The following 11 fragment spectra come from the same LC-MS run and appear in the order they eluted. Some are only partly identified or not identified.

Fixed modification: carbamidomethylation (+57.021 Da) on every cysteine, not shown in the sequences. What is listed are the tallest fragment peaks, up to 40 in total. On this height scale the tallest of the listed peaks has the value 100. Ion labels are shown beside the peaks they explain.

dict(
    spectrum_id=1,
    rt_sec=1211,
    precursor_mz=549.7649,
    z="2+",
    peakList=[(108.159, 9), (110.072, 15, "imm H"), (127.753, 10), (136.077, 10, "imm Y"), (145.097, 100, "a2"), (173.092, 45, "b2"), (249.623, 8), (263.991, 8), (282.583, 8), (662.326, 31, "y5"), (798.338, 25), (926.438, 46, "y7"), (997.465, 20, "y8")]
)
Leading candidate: TATYHINEK with a sodium ion in place of a proton (+21.982 Da); the site is not settled, 40%

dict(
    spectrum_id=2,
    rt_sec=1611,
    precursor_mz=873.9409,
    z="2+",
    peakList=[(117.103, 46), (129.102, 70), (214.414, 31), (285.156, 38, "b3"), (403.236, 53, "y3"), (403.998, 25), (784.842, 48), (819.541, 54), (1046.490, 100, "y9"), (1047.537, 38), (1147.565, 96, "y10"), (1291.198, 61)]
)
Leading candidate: VQGADKTEIQGTDEVR as its M+1 isotope, 65%

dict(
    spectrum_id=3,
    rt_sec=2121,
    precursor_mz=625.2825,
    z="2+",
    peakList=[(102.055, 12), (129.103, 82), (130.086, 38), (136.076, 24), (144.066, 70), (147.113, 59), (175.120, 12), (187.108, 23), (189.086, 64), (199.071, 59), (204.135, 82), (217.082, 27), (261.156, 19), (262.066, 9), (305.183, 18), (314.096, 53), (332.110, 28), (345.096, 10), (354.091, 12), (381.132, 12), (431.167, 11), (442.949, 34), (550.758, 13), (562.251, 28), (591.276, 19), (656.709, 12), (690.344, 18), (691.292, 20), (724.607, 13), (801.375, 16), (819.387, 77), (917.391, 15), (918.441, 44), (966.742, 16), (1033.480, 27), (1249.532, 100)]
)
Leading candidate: none found

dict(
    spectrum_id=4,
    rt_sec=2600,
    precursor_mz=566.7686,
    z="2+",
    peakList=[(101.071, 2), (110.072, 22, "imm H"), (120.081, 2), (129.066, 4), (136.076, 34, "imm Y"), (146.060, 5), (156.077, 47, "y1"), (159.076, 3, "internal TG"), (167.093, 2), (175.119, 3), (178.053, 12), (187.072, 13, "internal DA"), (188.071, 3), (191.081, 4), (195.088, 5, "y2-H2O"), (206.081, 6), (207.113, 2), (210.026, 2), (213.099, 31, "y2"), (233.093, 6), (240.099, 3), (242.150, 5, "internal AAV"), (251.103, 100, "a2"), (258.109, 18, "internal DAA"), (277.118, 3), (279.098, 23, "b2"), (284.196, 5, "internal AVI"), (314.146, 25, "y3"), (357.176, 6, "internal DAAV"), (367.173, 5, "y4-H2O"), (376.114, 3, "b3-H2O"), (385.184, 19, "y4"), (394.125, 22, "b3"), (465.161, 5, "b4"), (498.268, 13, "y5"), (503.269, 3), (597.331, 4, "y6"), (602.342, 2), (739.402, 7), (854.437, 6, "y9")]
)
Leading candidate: DYDAAVIATGH, 99%
Chemical formula: C49H73N13O18 | Monoisotopic mass: 1131.5197 Da | Precursor mass error: +2.6 ppm | From protein: Sodium/glutamate symporter (HMPREF9195_01427, A0AA87NRC1) | Order taken from the database: D1-Y2

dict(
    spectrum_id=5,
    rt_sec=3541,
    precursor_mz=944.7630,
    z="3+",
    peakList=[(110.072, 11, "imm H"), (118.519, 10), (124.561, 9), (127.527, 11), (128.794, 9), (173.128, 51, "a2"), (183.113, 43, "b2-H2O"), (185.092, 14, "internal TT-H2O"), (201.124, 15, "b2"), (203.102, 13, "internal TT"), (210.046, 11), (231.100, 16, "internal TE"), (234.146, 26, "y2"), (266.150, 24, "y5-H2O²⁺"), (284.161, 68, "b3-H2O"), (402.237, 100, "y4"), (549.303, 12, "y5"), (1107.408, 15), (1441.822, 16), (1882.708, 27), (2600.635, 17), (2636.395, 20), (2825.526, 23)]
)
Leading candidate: VTTVTEEVNPFDHYDENYEFPASK as its M+1 isotope, 55%

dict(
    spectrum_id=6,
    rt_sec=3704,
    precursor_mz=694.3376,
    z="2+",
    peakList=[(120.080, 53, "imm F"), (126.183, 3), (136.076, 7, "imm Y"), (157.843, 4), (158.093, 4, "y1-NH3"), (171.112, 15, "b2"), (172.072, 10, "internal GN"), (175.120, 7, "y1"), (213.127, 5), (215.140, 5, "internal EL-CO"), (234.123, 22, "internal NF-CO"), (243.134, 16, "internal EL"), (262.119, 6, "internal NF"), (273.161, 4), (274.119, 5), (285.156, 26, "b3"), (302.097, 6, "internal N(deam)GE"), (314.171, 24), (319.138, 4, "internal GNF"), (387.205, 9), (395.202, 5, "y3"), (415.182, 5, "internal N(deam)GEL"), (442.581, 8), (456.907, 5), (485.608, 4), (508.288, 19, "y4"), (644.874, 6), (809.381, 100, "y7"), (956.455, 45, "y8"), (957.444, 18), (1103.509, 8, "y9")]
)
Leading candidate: LGNFFN(deam)GELYGR, 90%
Chemical formula: C64H90N16O19 | Monoisotopic mass: 1386.6568 Da | Precursor mass error: +2.8 ppm | Order taken from the database: L1-G2, N6-E8, Y10-G11

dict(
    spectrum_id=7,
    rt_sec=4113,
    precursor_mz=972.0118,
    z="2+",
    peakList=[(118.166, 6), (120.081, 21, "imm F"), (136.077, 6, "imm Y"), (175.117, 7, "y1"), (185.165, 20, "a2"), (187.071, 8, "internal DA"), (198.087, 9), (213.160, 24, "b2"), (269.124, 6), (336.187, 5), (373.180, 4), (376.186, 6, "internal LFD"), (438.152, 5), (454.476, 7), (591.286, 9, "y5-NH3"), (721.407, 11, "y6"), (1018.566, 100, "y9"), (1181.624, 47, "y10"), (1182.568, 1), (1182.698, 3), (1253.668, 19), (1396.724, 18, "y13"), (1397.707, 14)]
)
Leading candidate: VLFDAGSAYPVTLNATFR as its M+1 isotope, 65%; or VLFEGGSAYPVTLNATFR as its M+1 isotope, 20%

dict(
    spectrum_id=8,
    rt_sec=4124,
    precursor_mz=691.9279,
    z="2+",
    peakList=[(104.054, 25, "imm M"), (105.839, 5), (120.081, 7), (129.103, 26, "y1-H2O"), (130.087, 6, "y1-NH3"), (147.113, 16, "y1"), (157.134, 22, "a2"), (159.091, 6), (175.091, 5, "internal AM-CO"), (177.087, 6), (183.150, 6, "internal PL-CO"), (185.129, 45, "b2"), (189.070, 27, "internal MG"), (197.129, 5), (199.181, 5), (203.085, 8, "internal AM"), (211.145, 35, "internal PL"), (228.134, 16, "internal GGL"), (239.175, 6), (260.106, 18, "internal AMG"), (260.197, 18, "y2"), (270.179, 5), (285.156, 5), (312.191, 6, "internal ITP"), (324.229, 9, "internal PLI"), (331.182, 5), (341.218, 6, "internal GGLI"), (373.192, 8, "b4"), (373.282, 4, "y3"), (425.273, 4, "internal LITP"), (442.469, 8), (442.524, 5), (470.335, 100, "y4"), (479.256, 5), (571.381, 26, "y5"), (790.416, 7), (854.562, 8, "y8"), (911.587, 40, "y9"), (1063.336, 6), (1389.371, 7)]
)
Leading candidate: IAMGVGGLITPLIK, 99%
Chemical formula: C64H115N15O16S | Monoisotopic mass: 1381.8367 Da | Precursor mass error: +3.3 ppm | From protein: Sodium/glutamate symporter (HMPREF9195_01427, A0AA87NRC1) | Order taken from the database: I1-A2, M3-G4, G7-I9

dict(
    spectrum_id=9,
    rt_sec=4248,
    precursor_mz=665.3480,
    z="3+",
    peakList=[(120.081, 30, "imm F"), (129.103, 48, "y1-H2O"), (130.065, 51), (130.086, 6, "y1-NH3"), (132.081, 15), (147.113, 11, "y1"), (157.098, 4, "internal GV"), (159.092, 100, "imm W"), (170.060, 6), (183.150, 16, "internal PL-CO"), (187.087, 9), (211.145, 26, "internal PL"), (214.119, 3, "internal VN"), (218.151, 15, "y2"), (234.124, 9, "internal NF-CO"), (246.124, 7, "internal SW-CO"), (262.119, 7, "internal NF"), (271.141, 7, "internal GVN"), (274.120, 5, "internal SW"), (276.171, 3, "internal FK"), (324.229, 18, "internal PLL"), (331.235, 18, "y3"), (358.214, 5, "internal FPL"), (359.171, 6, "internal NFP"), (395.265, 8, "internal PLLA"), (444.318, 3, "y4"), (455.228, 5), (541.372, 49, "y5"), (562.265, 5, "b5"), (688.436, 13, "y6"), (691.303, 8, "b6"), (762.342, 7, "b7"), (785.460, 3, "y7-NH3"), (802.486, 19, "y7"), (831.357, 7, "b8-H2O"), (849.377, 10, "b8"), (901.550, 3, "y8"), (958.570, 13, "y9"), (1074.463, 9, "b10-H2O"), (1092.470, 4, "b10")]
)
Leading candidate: N(deam)GFKNEASWGVNFPLLAK as its M+1 isotope, 85%; or NGFKN(deam)EASWGVNFPLLAK as its M+1 isotope, 5%
Chemical formula: C93H137N23O26 | Monoisotopic mass: 1992.0105 Da | From protein: Major surface protein (HMPREF9195_00983, A0AA87NTL4) | Order taken from the database: N1-N5

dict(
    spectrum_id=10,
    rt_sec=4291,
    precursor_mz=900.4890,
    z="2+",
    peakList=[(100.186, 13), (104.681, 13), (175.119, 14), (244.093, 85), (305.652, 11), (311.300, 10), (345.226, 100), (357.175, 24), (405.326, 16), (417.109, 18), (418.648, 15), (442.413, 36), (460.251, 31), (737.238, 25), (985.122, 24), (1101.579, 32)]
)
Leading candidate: no peptide assigned

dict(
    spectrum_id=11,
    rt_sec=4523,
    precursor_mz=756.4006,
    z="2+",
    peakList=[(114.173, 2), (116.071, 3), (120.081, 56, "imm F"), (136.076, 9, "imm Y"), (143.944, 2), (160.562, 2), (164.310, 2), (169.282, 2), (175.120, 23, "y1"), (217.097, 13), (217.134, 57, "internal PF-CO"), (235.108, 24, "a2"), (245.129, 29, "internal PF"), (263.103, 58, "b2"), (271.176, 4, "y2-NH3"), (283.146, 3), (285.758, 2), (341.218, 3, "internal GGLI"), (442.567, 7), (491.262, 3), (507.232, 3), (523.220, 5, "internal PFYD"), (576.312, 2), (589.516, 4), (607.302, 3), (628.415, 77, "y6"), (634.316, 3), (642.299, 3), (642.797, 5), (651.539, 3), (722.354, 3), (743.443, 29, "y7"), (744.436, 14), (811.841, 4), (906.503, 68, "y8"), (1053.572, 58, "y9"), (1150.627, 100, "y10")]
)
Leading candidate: FDVPFYDGGLILR, 99%
Chemical formula: C73H106N16O19 | Monoisotopic mass: 1510.7820 Da | Precursor mass error: +3.1 ppm | From protein: Extracellular solute-binding protein (HMPREF9195_01649, A0AA87TEN7) | Order taken from the database: F1-D2, G8-L12

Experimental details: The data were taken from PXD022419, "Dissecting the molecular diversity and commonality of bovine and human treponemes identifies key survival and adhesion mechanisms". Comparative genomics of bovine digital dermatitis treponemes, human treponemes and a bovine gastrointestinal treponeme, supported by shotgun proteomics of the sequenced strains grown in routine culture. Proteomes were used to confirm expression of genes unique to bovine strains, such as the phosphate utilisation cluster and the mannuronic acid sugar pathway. Proteolytic enzyme: trypsin. MS used: Q Exactive.